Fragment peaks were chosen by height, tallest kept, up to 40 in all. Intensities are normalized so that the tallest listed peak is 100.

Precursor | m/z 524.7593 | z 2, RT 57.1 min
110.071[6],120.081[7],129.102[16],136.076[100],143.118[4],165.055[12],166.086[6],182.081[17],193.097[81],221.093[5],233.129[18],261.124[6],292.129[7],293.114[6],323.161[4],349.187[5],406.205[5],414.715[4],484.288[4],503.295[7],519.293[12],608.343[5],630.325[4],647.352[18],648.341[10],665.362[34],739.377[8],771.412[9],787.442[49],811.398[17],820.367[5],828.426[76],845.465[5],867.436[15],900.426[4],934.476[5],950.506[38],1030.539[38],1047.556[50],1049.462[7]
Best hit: GYYGKGLQY
Match confidence: 99%
Alternatives: none
PTMs: none | Molecular formula: C50H69N11O14 | Calculated mass: 1047.5025 Da | Bond coverage: 5 of 8 | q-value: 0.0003 | Protein match: Sushi, von Willebrand factor type A, EGF and pentraxin domain-containing protein 1 (SVEP1, Q4LDE5) | Observed mass: 1047.504 Da
Interpreted peaks:
mz,ion
136.076,imm Y
182.081,y1
193.097,a2
221.093,b2
292.129,y2-H2O
293.114,y2-NH3
349.187,int YGK
414.715,y7²⁺
608.343,y5
648.341,y6-NH3
665.362,y6
739.377,b7
811.398,y7-NH3
828.426,y7
867.436,b8

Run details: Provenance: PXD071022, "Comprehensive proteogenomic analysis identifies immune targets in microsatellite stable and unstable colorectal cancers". The sample comes from Homo sapiens. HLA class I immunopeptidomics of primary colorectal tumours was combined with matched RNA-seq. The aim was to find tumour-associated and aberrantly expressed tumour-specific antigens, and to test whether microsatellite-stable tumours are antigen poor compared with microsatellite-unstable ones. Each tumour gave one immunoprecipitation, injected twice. Recorded for this sample: material: primary tumor tissue (colon); clinical group: mucinous adenocarcinoma; extract: HLA class I peptides (W6/32 immunoprecipitation). Protease: none. Spectrometer: Orbitrap Ascend.